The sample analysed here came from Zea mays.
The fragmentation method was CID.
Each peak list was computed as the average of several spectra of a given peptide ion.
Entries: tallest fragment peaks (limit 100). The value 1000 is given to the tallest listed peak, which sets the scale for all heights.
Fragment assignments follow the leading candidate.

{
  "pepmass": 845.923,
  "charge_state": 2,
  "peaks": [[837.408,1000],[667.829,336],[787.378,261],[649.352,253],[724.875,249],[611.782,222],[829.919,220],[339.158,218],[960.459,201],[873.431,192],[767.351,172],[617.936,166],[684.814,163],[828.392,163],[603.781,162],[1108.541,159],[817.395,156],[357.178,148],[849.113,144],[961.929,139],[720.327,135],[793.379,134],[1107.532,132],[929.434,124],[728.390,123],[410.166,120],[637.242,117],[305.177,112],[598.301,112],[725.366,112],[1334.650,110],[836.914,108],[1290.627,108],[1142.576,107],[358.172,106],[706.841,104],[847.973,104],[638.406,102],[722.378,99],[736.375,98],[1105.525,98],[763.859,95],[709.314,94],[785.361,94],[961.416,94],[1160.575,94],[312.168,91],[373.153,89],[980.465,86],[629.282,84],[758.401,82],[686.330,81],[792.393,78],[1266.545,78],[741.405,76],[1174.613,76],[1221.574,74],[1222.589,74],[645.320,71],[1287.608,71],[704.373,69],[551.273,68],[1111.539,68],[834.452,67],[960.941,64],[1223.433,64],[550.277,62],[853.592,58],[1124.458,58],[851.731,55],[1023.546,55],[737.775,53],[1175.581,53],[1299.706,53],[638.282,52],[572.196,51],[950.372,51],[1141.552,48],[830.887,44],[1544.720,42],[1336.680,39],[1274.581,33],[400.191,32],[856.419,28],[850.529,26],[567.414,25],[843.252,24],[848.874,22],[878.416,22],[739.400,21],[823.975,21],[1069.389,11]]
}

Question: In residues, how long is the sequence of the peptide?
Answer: Number of residues: 16.

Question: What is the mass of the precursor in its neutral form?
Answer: The expression (m/z − 1.00728) × 2 evaluates to 1689.831 Da.

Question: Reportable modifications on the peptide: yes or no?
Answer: Negative.

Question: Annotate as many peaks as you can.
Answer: 305.177 [y3 +SAK]; 550.277 [y6 +SGT]; 649.352 [y7 +V]; 736.375 [y8 +S]; 873.431 [y9 +H]; 960.459 [y10 +S]; 1107.532 [y11 +F]; 1221.574 [y12 +N]; 1334.650 [y13 +L]; 667.829 [y13^2]; 357.178 [b3 +ENI]; 1141.552 [b10]; 1544.720 [b15]; 856.419 [y9-NH3]; 339.158 [b3-H2O]; 684.814 [b13-H2O^2]; 763.859 [b15-H2O^2]; 836.914 [prec-H2O^2]; 837.408 [prec-NH3^2]; 1108.541 [y11 M+1]; 1222.589 [y12 M+1]

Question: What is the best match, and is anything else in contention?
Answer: ENILNFSHSVSGTSAK
How sure: almost certain, 99%
Close rivals: none in contention